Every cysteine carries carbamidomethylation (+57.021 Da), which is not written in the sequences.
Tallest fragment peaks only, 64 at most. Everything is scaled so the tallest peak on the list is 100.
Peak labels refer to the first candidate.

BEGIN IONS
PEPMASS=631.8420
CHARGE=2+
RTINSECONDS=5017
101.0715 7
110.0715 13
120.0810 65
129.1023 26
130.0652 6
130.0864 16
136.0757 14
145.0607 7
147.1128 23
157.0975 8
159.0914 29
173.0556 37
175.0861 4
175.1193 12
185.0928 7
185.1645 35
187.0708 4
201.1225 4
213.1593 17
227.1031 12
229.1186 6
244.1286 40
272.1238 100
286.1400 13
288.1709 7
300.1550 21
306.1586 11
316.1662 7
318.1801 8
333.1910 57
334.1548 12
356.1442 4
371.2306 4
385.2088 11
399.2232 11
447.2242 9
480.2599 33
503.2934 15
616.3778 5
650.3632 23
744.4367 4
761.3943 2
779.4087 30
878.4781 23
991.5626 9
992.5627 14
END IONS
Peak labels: y_1 (147.1128) | y_2 (333.1910) | y_3 (480.2599) | y_5 (650.3632) | y_6 (779.4087) | y_7 (878.4781) | y_8 (991.5626) | b_2 (173.0556) | b_3 (272.1238) | b_4 (385.2088) | y_1-H2O (129.1023) | y_1-NH3 (130.0864) | y_2-NH3 (316.1662) | y_6-H2O (761.3943) | a_2 (145.0607) | a_3 (244.1286) | int. GV (157.0975) | int. VL-CO (185.1645) | int. EG (187.0708) | int. VE-CO (201.1225) | int. VL (213.1593) | int. VE (229.1186) | int. VEG (286.1400) | int. EGL (300.1550) | int. FW-CO (306.1586) | int. GLF (318.1801) | int. FW (334.1548) | int. LVEG (399.2232) | int. EGLF (447.2242) | imm F (120.0810) | imm W (159.0914)
Match: DGVLVEGLFWK
Confidence: 0.99
Lower-ranked matches: nothing close
Modified residues: none | Backbone bonds with an ion: 8 of 10 | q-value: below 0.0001 | Order not fixed by the main ion series: D1-G2, G7-L8

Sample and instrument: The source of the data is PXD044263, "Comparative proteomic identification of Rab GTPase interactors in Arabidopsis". In terms of species, the sample is from Arabidopsis thaliana. Recorded for this sample: strain: Col-0; material: roots; treatment: naphthyl acetic acid; dose: 5 µM; time: 3 days after treatment (17 days growth); medium: 0.3x Murashige and Skoog, 1% sucrose, liquid; extract: anti-GFP co-immunoprecipitation of crosslinked microsomes. Digestion enzyme: trypsin. Which instrument? Q Exactive.